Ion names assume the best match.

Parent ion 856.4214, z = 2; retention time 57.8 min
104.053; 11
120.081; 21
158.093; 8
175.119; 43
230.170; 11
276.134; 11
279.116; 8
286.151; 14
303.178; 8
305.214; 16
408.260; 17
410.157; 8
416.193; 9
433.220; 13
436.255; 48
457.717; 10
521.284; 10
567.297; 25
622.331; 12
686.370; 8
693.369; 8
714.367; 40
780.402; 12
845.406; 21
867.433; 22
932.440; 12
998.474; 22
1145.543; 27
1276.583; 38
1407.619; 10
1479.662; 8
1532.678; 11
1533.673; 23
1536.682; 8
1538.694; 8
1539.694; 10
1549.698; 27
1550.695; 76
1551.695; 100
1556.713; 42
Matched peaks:
- 175.119: y1
- 303.178: y2
- 521.284: y4
- 622.331: y5
- 693.369: y6
- 780.402: y7
- 867.433: y8
- 998.474: y9
- 1145.543: y10
- 1276.583: y11
- 436.255: b1
- 567.297: b2
- 714.367: b3
- 845.406: b4
- 932.440: b5
- 158.093: y1-NH3
- 286.151: y2-NH3
- 433.220: y3-NH3
- 408.260: a1
- 686.370: a3
- 276.134: int. FQ
- 279.116: int. MF
- 410.157: int. MFM
- 104.053: M immonium
- 120.081: F immonium
- 305.214: tag ion
Candidate: [TMTpro]-MMFMSSATAFQR - 99%
Elemental formula: C68[13C]7H119N17[15N]2O20S3
Intensity explained: 58%
From protein: Microsomal glutathione S-transferase 1 (Mgst1, Q91VS7)
Position in protein: 27-38
Order taken from the database: A9-F10

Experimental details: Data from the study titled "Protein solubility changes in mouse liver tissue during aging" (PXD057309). Material from Mus musculus was analysed. Sample details: run type: fraction series; material: liver; fraction: 15. Protein cleavage by trypsin. Fragmentation by HCD; spectra measured on Orbitrap Exploris 480.